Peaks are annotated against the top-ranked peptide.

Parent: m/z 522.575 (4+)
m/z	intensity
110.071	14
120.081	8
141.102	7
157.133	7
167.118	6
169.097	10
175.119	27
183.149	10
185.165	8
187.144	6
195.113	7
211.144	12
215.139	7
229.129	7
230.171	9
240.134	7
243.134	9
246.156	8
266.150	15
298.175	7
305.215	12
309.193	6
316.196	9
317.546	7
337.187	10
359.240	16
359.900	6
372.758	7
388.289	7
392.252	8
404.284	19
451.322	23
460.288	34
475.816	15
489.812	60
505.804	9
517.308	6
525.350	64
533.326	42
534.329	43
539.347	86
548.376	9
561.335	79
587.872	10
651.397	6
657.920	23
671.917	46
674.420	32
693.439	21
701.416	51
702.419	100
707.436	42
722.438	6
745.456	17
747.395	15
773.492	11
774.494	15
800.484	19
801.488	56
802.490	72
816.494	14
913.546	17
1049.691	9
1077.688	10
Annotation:
110.071 → immonium H
141.102 → PA-CO internal
167.118 → PP-CO internal
169.097 → PA internal
175.119 → y1
187.144 → IT-CO internal
195.113 → PP internal
215.139 → IT internal
229.129 → y2-NH3
240.134 → PAA internal
246.156 → y2
266.150 → PPA internal
305.215 → cleaved tag
337.187 → PPAA internal
359.240 → y3
359.900 → b7(3+)
372.758 → b4(2+)
392.252 → b8(3+)
460.288 → y4
489.812 → b6(2+)
505.804 → y10(2+)
539.347 → b7(2+)
561.335 → y5
587.872 → b8(2+)
671.917 → b10(2+)
674.420 → y6
707.436 → b11(2+)
745.456 → y7
816.494 → y8
913.546 → y9
1049.691 → a7
1077.688 → b7
Candidate: (+304.21)-GLLRPHVPPAAITTLAR (99%)
Explained intensity: 47%
Backbone bonds with an ion: 12 of 16
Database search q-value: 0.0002
Residues whose order the peaks leave open: G1-R4, P5-H6

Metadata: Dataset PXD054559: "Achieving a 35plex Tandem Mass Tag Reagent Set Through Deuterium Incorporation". Material from Homo sapiens was analysed. The sample: material: cells. Enzymatic digestion was performed using trypsin. The fragmentation method was HCD.